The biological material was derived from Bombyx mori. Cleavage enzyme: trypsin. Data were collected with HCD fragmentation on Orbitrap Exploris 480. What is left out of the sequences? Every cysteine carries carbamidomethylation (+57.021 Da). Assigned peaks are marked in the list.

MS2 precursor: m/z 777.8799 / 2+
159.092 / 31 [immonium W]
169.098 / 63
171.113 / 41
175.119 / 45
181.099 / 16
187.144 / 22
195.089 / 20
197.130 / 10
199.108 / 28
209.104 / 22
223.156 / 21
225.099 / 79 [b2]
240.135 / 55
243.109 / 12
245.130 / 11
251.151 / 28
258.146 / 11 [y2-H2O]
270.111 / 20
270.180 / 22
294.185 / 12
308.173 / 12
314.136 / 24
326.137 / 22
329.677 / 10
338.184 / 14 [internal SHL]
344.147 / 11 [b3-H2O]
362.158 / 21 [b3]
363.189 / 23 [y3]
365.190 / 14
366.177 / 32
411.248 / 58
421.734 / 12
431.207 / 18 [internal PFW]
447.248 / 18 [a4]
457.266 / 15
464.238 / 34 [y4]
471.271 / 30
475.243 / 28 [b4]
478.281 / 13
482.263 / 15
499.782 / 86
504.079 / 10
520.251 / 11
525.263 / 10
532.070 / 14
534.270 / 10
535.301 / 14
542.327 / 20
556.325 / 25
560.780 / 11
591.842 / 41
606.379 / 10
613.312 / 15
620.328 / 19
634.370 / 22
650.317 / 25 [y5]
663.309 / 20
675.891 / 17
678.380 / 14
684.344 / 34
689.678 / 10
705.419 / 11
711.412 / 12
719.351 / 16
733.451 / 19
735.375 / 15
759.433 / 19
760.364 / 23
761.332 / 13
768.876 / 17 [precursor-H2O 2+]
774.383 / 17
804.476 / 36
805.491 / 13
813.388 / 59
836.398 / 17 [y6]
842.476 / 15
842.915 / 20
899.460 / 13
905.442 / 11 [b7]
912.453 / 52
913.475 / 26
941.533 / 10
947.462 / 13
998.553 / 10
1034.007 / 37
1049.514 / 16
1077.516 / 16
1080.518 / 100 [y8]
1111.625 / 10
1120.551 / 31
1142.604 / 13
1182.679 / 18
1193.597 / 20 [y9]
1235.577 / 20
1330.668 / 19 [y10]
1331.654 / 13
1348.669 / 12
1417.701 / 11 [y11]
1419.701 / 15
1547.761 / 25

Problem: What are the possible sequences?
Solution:
1. HSHLPFWWTSEK: 99%

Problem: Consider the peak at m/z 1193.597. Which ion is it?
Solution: m/z 1193.597 corresponds to y9, i.e. the last 9 residues (LPFWWTSEK), charge 1+.

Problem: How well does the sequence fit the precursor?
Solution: Since the calculated m/z is 777.8781, the error works out to +2.4 ppm.